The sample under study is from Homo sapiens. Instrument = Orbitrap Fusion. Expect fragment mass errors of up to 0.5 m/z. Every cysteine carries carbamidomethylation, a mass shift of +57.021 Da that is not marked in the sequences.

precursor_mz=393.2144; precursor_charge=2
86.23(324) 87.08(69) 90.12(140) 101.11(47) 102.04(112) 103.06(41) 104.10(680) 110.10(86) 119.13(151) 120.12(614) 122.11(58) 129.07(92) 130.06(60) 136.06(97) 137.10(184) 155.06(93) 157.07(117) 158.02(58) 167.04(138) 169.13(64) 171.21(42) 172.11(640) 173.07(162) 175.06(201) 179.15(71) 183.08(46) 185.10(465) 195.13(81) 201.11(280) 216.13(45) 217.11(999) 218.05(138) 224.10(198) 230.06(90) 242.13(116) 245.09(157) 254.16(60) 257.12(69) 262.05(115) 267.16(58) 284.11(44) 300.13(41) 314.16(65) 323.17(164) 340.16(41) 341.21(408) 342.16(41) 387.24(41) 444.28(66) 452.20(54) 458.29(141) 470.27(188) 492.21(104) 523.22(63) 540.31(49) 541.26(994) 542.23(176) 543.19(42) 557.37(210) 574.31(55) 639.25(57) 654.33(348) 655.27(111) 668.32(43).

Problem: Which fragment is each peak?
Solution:
185.10 y1
242.13 y2
341.21 y3
470.27 y4
541.26 y5
654.33 y6
245.09 b2
167.04 y1-H2O
224.10 y2-H2O
323.17 y3-H2O
452.20 y4-H2O
523.22 y5-H2O
217.11 a2
86.23 L/I immonium
542.23 y5 M+1
655.27 y6 M+1

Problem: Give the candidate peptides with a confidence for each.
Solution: MLAEVGR[Label:13C(6)15N(4)] (very strong, 99%)

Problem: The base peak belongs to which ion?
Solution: m/z 217.11 represents a2, namely the first 2 residues (ML), charge 1+, minus CO.

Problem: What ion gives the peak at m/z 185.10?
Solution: m/z 185.10: y1, the last residue (R), charge 1+.

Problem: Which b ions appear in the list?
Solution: b2.